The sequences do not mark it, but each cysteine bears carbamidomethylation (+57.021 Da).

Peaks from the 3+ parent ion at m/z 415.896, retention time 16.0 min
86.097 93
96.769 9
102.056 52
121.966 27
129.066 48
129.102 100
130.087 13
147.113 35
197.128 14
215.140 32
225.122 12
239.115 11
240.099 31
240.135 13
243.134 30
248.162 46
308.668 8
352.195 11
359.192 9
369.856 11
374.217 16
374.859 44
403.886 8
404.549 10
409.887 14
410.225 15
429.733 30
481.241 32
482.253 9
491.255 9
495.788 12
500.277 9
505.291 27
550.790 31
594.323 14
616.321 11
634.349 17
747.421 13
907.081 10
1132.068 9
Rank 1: QQLELEKETK
Assignment confidence: confident, 99%
PTMs: none; Intensity explained: 75%; Cleavages seen: 5 of 9; Precursor neutral mass: 1244.666 Da; Order taken from the database: Q1-E4, K7-E8
Assigned peaks:
L/I immonium: 86.10
E immonium: 102.06
y1-H2O: 129.10
y1-NH3: 130.09
y1: 147.11
internal LE-CO: 215.14
internal LE-H2O: 225.12
b2-H2O: 239.12
b2-NH3: 240.10
internal LE: 243.13
y2: 248.16
y5-H2O(2+): 308.67
b3-H2O: 352.20
y3-H2O: 359.19
y6(2+): 374.22
precursor-H2O(3+): 409.89
precursor-NH3(3+): 410.23
y7-H2O(2+): 429.73
b4-H2O: 481.24
b8-NH3(2+): 491.26
y4: 505.29
y9-NH3(2+): 550.79
b5-H2O: 594.32
y5-H2O: 616.32
y5: 634.35
y6: 747.42

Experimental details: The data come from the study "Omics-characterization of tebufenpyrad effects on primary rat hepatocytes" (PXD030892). The sample is from Rattus norvegicus. Conditions of this sample: treatment: vehicle (DMSO); dose: 0 µM (1% DMSO); time: 24 h. Protein digestion was performed with trypsin. Instrument: Q Exactive.